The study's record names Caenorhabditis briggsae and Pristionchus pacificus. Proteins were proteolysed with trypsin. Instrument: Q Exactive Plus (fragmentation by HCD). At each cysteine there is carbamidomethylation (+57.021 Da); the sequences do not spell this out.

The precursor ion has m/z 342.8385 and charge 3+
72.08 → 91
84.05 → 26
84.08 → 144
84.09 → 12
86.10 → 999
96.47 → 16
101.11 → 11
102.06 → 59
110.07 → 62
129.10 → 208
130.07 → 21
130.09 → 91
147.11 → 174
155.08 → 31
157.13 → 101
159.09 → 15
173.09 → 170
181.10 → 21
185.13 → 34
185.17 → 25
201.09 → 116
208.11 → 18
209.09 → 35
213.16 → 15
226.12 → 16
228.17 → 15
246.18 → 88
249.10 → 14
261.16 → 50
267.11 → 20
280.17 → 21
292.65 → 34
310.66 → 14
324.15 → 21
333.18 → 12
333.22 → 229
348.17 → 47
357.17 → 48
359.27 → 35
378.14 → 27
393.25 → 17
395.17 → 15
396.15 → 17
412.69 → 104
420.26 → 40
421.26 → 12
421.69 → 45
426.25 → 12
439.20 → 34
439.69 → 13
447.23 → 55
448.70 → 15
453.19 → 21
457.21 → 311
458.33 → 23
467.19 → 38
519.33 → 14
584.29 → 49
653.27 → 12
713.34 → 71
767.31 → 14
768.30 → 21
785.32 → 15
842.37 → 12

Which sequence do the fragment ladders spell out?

The neutral mass of the precursor (m/z 342.8385, 3+) is 1025.494 Da.

With water plus a proton (19.018) as the starting point, the y ladder from the C-terminus reads:
y1 147.11: +128.09 = K
y2 261.16: +114.05 = N
y3 447.23: +186.07 = W
y4 584.29: +137.06 = H
y5 713.34: +129.05 = E
y6 842.37: +129.03 = E
What is left from the last y ion to MH+: 184.13 = possibly A + L/I (order not shown)

These singly charged ions give only part of the sequence: (184.13 Da)EEHWNK.

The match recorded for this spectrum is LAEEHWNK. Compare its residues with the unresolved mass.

- LA: calculated 184.121, observed 184.13
Peptide mass: 1025.493 Da (calculated).

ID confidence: secure
Fragment matches: 84.05 Imm-E-H2O | 84.08 Imm-K-NH3 | 86.10 Imm-L/I | 101.11 Imm-K | 102.06 Imm-E | 110.07 Imm-H | 129.10 y1-H2O | 130.09 y1-NH3 | 147.11 y1 | 157.13 a2 | 159.09 Imm-W | 173.09 int. AE-CO | 185.13 b2 | 201.09 int. AE | 249.10 int. EH-H2O | 261.16 y2 | 267.11 int. EH | 292.65 y4^2 | 324.15 int. HW | 348.17 y5-H2O^2 | 357.17 y5^2 | 378.14 int. EEH-H2O | 396.15 int. EEH | 412.69 y6-H2O^2 | 421.69 y6^2 | 447.23 y3 | 448.70 y7-NH3^2 | 453.19 int. EHW | 457.21 y7^2 | 467.19 int. AEEH | 584.29 y4 | 713.34 y5 | 842.37 y6